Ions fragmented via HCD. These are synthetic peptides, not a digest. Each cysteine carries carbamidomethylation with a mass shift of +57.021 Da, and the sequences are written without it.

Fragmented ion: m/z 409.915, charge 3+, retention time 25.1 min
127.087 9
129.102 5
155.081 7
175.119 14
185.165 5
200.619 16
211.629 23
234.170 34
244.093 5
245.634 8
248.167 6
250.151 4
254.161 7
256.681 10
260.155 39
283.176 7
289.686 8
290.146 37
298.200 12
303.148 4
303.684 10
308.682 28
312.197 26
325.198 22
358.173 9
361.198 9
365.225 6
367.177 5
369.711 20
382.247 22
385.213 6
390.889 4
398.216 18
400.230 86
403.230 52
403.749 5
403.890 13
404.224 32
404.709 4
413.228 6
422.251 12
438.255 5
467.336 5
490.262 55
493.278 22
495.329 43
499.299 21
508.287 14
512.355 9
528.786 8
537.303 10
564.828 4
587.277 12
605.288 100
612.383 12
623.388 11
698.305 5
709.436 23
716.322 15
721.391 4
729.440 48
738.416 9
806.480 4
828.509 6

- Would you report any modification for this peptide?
  No.

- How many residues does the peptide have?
  The peptide is 11 residues long.

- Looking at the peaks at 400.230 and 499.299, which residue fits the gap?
  The step is 99.069; valine (V) has residue mass 99.068 and matches it.

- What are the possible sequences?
  RPAPPPLVPQR
Conf.: very strong

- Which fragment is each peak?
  {"175.119": "y1", "200.619": "y3(2+)", "211.629": "b4(2+)", "250.151": "y4(2+)", "254.161": "b2", "260.155": "b5(2+)", "308.682": "b6(2+)", "325.198": "b3", "365.225": "b7(2+)", "400.230": "y3", "403.749": "y7(2+)", "422.251": "b4", "499.299": "y4", "612.383": "y5", "709.436": "y6", "729.440": "b7", "828.509": "b8"}

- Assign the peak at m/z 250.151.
  Ion: y4(2+). m/z: 250.151. Corresponds to the last 4 residues (VPQR), charge 2+.